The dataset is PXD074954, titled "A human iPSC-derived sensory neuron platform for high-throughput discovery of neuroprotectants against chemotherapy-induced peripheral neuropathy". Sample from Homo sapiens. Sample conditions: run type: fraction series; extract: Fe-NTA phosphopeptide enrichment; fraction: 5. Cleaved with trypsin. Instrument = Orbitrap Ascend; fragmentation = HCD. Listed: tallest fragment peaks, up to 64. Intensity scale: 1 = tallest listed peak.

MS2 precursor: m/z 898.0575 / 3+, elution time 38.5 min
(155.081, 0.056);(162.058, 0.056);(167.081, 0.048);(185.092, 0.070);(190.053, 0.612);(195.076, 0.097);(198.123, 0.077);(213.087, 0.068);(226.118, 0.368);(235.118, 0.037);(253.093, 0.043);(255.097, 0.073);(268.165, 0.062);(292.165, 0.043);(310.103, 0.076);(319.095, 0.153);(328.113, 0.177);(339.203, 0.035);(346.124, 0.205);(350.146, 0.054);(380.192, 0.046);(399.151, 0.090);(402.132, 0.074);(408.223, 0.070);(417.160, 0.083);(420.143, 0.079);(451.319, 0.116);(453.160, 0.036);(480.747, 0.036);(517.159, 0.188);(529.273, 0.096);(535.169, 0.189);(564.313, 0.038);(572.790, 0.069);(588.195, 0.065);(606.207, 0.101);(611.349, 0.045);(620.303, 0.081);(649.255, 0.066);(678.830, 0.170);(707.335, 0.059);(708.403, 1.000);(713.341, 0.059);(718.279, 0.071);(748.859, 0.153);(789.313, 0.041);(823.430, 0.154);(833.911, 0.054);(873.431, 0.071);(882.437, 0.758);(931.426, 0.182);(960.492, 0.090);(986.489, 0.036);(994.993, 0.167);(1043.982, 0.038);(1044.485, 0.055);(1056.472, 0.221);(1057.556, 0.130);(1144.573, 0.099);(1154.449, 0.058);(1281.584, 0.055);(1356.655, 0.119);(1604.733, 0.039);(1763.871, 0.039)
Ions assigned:
708.403  y3
882.437  y14-H3PO4^2
190.053  b1
226.118  int. PQ
346.124  int. ETD
535.169  b4
517.159  b4-H2O
931.426  y14^2
328.113  int. ETD-H2O
678.830  y9^2
994.993  y16-H3PO4^2
823.430  y4
319.095  b2
748.859  y11-H3PO4^2
1356.655  y9
451.319  y1
606.207  b5
1144.573  y7
529.273  y6^2
960.492  y5
417.160  int. ETDA
420.143  b3
198.123  int. PQ-CO
402.132  b3-H2O
255.097  b2-CH4SO
185.092  int. SP
572.790  y7^2
213.087  int. PD
649.255  int. PDSPHD
588.195  b5-H2O
268.165  int. PGL
713.341  y10-H3PO4^2
155.081  int. PG
162.058  a1
1044.485  y16^2+i
833.911  y13-H3PO4^2
350.146  int. PHD
167.081  int. SP-H2O
380.192  int. PQPG
611.349  y2
253.093  int. HD
1763.871  y14-H3PO4
1043.982  y16^2
564.313  int. PQPGLA
235.118  int. PH
480.747  y5^2
339.203  int. PGLA
Best candidate: (ac)-M(ox)ETDAPQPGLAS(ph)PDSPHDPC(cam)K(tmtpro)
Probability: 99%
Calculated mass: 2691.1518 Da
Backbone bonds with an ion: 14 of 20
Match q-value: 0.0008
From protein: RNA-binding protein Musashi homolog 1 (MSI1, O43347)
Position in protein: 1-21
Residues the ladder does not order: P6-Q7, P8-S12, P13-D14